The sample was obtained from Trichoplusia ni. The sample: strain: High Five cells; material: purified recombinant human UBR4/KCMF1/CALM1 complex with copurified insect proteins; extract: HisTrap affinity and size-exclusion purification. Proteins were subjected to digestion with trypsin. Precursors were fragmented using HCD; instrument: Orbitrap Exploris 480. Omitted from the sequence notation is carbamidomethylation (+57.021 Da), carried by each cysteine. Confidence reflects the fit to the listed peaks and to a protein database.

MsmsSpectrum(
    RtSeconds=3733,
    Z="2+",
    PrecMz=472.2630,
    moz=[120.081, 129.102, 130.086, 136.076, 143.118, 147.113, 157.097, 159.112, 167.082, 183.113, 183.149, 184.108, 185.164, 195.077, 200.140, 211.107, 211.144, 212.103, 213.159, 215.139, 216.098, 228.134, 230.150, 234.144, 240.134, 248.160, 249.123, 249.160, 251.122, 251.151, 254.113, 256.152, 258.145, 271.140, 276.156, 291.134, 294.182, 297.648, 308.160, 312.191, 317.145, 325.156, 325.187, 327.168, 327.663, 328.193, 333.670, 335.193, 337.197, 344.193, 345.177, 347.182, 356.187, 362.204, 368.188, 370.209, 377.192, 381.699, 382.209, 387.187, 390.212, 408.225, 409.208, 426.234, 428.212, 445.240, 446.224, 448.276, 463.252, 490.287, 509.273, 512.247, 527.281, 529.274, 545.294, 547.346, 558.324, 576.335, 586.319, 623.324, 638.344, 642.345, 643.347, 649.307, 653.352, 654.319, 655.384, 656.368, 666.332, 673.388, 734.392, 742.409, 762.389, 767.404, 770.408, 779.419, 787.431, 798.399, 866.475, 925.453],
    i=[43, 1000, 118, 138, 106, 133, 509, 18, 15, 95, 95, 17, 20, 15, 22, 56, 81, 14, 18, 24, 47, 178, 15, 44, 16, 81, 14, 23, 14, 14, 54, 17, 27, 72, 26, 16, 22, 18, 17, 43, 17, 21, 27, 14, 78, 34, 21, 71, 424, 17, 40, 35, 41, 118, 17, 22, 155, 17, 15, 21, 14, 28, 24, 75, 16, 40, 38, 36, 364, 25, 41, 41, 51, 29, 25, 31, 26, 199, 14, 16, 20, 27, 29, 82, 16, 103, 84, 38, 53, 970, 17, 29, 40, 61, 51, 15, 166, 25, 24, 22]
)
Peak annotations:
147.113 → y1
248.160 → y2
362.204 → y3
463.252 → y4
576.335 → y5
673.388 → y6
337.197 → y6(2+)
787.431 → y7
157.097 → b1
271.140 → b2
130.086 → y1-17
230.150 → y2-18
344.193 → y3-18
345.177 → y3-17
445.240 → y4-18
446.224 → y4-17
558.324 → y5-18
655.384 → y6-18
328.193 → y6-18(2+)
770.408 → y7-17
254.113 → b2-17
129.102 → a1
183.149 → internal PL-28
184.108 → internal NP-28
211.144 → internal PL
212.103 → internal NP
215.139 → internal LT
216.098 → internal TN
294.182 → internal PLT-18
312.191 → internal PLT
317.145 → internal TNT
325.187 → internal NPL
426.234 → internal NPLT
527.281 → internal PLTNT
Match: [+43.0058]-LNPLTNTK, 85%
PTMs: carbamylation on the N-terminus
Elemental formula: C40H70N12O14
Calculated monoisotopic mass: 942.5134 Da
Matched intensity: 67%
Cleavages seen: 7 of 7
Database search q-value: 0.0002
Organism: Trichoplusia ni